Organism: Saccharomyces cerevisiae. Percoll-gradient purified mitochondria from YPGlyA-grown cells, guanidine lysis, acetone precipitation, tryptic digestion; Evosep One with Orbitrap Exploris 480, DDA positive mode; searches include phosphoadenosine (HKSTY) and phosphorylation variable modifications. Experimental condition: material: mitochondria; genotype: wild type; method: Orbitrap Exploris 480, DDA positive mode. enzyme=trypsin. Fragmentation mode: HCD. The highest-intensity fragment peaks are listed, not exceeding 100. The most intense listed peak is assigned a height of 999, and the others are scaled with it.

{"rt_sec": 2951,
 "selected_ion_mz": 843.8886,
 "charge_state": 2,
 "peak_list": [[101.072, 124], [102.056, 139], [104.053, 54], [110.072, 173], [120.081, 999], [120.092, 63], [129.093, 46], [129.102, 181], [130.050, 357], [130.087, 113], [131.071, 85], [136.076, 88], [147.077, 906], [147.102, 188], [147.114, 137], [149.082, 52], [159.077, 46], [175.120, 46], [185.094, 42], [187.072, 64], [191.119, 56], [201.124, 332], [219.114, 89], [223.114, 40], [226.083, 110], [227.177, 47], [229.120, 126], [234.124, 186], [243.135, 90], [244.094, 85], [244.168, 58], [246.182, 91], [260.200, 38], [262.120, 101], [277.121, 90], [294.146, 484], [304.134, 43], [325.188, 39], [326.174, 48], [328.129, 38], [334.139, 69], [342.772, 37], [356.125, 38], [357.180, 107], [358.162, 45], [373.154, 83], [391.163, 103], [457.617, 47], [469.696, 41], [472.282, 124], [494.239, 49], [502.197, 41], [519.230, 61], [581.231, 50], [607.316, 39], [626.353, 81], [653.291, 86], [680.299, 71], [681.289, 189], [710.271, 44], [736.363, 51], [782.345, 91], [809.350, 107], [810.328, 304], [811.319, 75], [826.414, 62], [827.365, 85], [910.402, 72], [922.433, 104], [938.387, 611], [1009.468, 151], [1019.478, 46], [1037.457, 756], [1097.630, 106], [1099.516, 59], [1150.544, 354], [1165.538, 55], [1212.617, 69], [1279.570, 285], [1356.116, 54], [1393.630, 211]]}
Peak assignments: y1 at 147.077, y2 at 294.146, b2 at 229.120, b3 at 358.162, b6 at 681.289, b7 at 810.328, b8 at 938.387, b8++ at 469.696, b9 at 1037.457, b9++ at 519.230, b10 at 1150.544, b11 at 1279.570, b12 at 1393.630, y1-NH3 at 130.050, y2-NH3 at 277.121, y3-NH3 at 391.163, a2 at 201.124, a6 at 653.291, a9 at 1009.468, internal EG-CO at 159.077, internal EG at 187.072, internal EN-H2O at 226.083, internal NF-CO at 234.124, internal IE at 243.135, internal EN at 244.094, internal NF at 262.120, internal EQV at 357.180, internal HEQV at 494.239, imm(Q) at 101.072, imm(E) at 102.056, imm(H) at 110.072, imm(F) at 120.081
Ranking:
1. DIEGEHEQVLENFQ (0.99)
Modified residues: none; Molecular formula: C72H107N19O28; Theoretical neutral mass: 1685.7533 Da; Precursor error: +5.5 ppm; Explained intensity: 69%; Backbone bonds with an ion: 10 of 13; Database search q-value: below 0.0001; Protein's organism: Saccharomyces cerevisiae; Neutral mass: 1685.763 Da